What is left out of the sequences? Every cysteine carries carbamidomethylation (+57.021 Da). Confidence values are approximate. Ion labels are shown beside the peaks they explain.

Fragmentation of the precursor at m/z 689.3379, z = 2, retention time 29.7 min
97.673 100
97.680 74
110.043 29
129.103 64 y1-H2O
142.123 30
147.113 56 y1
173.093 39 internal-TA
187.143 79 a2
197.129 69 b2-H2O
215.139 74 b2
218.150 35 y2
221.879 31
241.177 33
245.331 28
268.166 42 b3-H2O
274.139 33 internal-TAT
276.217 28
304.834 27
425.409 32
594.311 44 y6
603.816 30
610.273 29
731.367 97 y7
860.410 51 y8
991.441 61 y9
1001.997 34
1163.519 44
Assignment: LTATMEHSTSTAK
Confidence: 0.99
Other possibilities: none
Mods: none
Cleavages seen: 7 of 12
Protein: Uncharacterized protein (LtaPh_3510900, A0A640KU04)
Observed mass: 1376.661 Da

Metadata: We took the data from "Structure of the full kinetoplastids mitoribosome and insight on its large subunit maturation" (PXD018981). Species listed for the study: Leishmania tarentolae and Trypanosoma cruzi cruzi. Digestion protease: trypsin. For these measurements the instrument was Q Exactive and fragmentation was done by HCD.